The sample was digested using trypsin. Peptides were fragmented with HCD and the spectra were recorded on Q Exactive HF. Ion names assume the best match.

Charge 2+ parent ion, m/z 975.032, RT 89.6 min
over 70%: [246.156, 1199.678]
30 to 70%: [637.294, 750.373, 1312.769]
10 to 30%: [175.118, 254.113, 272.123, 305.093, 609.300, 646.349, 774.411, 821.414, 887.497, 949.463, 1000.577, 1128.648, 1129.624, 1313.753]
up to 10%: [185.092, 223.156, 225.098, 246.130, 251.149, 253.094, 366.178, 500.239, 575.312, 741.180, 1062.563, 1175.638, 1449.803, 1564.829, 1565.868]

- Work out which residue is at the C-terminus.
  Arginine (R).

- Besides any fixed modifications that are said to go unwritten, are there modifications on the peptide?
  Yes, it carries acetylation on the N-terminus.

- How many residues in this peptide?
  Number of residues: 18.

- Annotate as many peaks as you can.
    175.118 y1 +R
  246.156 y2 +A
  575.312 y5 +TLD
  646.349 y6 +A
  774.411 y7 +Q
  887.497 y8 +L
  1000.577 y9 +L
  1128.648 y10 +Q
  1199.678 y11 +A
  1312.769 y12 +L
  1449.803 y13 +H
  1564.829 y14 +D
  185.092 b2 +(ac)-AA
  272.123 b3 +S
  500.239 b5 +LD
  637.294 b6 +H
  750.373 b7 +L
  821.414 b8 +A
  949.463 b9 +Q
  1062.563 b10 +L
  1175.638 b11 +L
  254.113 b3-H2O
  609.300 a6
  223.156 HL-CO internal
  225.098 DH-CO internal
  251.149 HL internal
  253.094 DH internal
  366.178 LDH internal

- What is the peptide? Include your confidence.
  (ac)-AASLDHLAQLLQATLDAR
P(correct): 99%

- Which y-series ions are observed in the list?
  y1, y2, y5, y6, y7, y8, y9, y10, y11, y12, y13 and y14.

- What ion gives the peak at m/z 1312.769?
  m/z 1312.769 = y12; the last 12 residues (LAQLLQATLDAR), charge 1+.

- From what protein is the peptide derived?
  Importin N-terminal domain-containing protein (SMACR_04482, A0A8S9A044), residues 2 to 19.

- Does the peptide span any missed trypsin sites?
  None were missed.